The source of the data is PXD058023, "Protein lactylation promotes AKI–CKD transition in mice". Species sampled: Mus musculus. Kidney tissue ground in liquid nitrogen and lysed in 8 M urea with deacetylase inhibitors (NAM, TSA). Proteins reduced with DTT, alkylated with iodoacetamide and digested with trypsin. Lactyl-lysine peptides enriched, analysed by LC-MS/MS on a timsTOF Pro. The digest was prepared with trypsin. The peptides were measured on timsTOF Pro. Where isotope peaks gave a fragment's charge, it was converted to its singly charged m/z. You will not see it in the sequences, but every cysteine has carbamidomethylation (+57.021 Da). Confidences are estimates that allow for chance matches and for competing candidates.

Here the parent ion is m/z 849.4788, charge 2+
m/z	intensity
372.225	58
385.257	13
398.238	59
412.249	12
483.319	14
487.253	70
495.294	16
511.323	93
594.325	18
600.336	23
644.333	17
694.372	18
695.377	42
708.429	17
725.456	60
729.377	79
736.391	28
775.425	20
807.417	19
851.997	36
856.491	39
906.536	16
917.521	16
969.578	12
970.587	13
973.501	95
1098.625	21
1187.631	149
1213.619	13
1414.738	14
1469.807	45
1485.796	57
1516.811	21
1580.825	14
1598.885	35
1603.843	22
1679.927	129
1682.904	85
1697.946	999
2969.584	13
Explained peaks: prec = 1697.95, y9 = 1187.63, y8 = 973.50, b5 = 511.32, y6 = 729.38, y4 = 487.25, b6 = 725.46, b4 = 398.24, y3 = 372.23, y12 = 1485.80, b7 = 856.49, y13 = 1598.89, y5 = 600.34, b9 = 1098.63, y9²⁺ = 594.33, b6-NH3 = 708.43, y11 = 1414.74, b8 M+1 = 970.59, b8 = 969.58
Leading candidate: VLANIK(hib)MLEIDPQK
Confidence: probable
Modifications: hydroxyisobutyrylation on K6; Share of listed intensity explained: 76%; Bonds covered: 11 of 13; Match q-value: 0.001; Protein: Acetyl-CoA acetyltransferase, mitochondrial (Acat1, Q8QZT1); Residues: 357-370; Species: Mus musculus; Termini: one end was not made by the enzyme